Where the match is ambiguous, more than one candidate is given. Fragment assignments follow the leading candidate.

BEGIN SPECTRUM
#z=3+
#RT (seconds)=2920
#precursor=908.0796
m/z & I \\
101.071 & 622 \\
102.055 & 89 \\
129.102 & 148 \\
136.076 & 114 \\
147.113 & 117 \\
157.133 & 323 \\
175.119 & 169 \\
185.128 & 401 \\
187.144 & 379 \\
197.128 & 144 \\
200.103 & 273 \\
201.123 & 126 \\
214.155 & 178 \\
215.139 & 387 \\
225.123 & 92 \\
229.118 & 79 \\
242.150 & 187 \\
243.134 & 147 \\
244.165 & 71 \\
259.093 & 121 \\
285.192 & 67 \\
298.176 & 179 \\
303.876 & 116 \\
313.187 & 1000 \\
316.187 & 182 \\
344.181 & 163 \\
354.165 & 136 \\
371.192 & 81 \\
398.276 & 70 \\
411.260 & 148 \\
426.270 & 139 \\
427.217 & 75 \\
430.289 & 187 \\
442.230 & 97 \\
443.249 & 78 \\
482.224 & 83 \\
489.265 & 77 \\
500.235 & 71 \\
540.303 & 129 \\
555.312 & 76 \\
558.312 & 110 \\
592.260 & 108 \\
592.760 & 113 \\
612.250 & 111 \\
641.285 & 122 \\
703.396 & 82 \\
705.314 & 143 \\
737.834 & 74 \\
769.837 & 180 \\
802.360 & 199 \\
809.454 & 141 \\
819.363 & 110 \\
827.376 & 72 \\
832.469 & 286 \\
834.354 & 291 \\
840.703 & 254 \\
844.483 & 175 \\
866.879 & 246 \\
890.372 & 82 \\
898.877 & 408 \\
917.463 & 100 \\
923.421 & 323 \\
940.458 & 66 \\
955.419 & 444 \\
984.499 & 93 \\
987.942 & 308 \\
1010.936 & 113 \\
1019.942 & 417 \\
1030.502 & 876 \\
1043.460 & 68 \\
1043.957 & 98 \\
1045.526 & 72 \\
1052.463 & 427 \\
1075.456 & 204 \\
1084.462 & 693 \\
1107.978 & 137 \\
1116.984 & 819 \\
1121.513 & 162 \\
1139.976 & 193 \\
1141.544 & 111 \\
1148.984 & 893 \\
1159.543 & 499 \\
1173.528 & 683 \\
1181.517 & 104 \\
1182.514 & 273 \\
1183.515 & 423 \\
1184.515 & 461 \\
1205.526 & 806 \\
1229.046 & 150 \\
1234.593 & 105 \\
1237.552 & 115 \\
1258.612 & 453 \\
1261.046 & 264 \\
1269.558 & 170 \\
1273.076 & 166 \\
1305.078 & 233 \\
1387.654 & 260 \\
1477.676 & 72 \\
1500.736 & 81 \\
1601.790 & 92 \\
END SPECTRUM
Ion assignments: 101.07 is imm. Q, 102.06 is imm. E, 157.13 is a2, 175.12 is y1, 185.13 is b2, 285.19 is a3, 313.19 is b3, 371.19 is int. QLE, 398.28 is a4, 426.27 is b4, 430.29 is y3, 442.23 is int. AQLE, 500.24 is int. QLEE, 555.31 is b5, 641.29 is y11^2+, 705.31 is y12^2+, 737.83 is y13-CH4SO^2+, 769.84 is y13^2+, 802.36 is y14-CH4SO^2+, 834.35 is y14^2+, 866.88 is y15-CH4SO^2+, 890.37 is y15-NH3^2+, 898.88 is y15^2+, 923.42 is y16-CH4SO^2+, 955.42 is y16^2+, 987.94 is y17-CH4SO^2+, 1010.94 is y17-H2O^2+, 1019.94 is y17^2+, 1052.46 is y18-CH4SO^2+, 1075.46 is y18-H2O^2+, 1084.46 is y18^2+, 1116.98 is y19-CH4SO^2+, 1139.98 is y19-H2O^2+, 1148.98 is y19^2+, 1173.53 is y20-CH4SO^2+, 1205.53 is y20^2+, 1237.55 is y21-CH4SO^2+, 1261.05 is y21-NH3^2+, 1269.56 is y21^2+, 1273.08 is y22-CH4SO^2+, 1305.08 is y22^2+
Putative peptide: IAQLEEELEEEQGNM(+15.99)EAMSDRVR
Assignment confidence: 50%
Runners-up: IAQLEEELEEEQGNMEAM(+15.99)SDRVR, 50%
The peaks do not settle the modification site.
From protein: Myosin-11 (MYH11, P35749); Organism: Homo sapiens; Observed mass: 2721.217 Da

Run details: The sample was obtained from Homo sapiens. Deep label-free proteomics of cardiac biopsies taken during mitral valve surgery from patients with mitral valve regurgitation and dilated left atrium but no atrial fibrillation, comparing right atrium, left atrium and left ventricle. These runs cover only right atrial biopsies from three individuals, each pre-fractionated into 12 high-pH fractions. The sample: material: right atrium biopsy; clinical group: mitral valve regurgitation; fraction: 10. The enzyme used for digestion was trypsin. The instrument was Q Exactive, and the fragmentation method was HCD.